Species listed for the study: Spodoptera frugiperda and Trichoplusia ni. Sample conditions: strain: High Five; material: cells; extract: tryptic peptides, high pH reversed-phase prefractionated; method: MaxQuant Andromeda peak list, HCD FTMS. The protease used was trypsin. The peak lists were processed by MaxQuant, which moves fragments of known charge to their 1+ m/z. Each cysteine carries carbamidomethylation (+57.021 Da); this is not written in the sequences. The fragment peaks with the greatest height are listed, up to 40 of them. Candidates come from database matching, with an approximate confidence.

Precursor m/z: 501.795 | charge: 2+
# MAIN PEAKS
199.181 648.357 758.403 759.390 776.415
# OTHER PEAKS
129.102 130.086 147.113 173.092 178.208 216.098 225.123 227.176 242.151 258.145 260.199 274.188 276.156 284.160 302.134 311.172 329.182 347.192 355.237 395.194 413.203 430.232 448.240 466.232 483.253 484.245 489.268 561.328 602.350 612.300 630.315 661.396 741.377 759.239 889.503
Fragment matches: 129.102 -> y1-H2O, 130.086 -> y1-NH3, 147.113 -> y1, 173.092 -> internal TA, 199.181 -> a2, 216.098 -> internal QS, 227.176 -> b2, 242.151 -> internal IQ, 258.145 -> y2-H2O, 276.156 -> y2, 302.134 -> internal TAE, 329.182 -> y3-H2O, 347.192 -> y3, 355.237 -> b3, 430.232 -> y4-H2O, 448.240 -> y4, 561.328 -> y5, 648.357 -> y6, 758.403 -> y7-H2O, 759.390 -> y7-NH3, 776.415 -> y7, 889.503 -> y8
Call: LIQSLTAEK
How sure: 99%
Also possible: nothing close
Elemental formula: C44H79N11O15; Intensity explained: 90%; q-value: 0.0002; Observed mass: 1001.575 Da